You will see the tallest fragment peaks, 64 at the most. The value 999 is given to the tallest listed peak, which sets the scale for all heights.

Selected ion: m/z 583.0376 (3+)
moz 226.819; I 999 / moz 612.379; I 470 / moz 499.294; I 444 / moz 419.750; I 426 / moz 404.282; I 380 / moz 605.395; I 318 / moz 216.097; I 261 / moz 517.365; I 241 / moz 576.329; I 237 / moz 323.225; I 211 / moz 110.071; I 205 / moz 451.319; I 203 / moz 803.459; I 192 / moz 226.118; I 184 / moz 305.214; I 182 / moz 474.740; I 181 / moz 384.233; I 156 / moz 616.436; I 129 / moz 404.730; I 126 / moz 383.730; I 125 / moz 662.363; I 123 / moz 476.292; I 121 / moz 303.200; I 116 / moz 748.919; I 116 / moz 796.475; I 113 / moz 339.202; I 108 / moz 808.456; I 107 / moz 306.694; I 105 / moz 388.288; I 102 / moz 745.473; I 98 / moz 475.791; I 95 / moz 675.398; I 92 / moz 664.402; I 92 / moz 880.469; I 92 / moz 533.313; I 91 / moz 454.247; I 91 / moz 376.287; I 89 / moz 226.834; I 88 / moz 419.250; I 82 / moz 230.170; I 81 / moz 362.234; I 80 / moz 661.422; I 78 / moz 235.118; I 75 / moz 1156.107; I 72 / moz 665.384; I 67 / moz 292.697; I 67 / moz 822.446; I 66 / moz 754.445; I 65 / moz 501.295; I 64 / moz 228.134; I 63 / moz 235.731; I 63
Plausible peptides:
1. [TMTpro]-GVDVQLLIPGK[TMTpro] - 85%
2. [TMTpro]-GVDVQILIPGK[TMTpro] - 5%
Modifications: a TMTpro tag on the N-terminus and a TMTpro tag on K11; Elemental formula: C68[13C]14H141N15[15N]4O21; Backbone bonds with an ion: 6 of 10; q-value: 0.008; Protein match: Cardiolipin synthetase (Bd2389, Q6MKJ9); Taxon: Bdellovibrio bacteriovorus; Measured neutral mass: 1746.091 Da; Order taken from the database: V2-D3, P9-G10
Ion assignments for the first candidate: {"451.319": "y1", "605.395": "y3", "303.200": "y3^2", "362.234": "b1", "576.329": "b3", "675.398": "b4", "803.459": "b5", "305.214": "cleaved tag"}

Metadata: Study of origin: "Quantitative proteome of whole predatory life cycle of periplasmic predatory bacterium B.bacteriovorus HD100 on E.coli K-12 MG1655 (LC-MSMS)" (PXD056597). Sample organism: Bdellovibrio bacteriovorus HD100. Digested with trypsin. MS instrument: Orbitrap Fusion Lumos.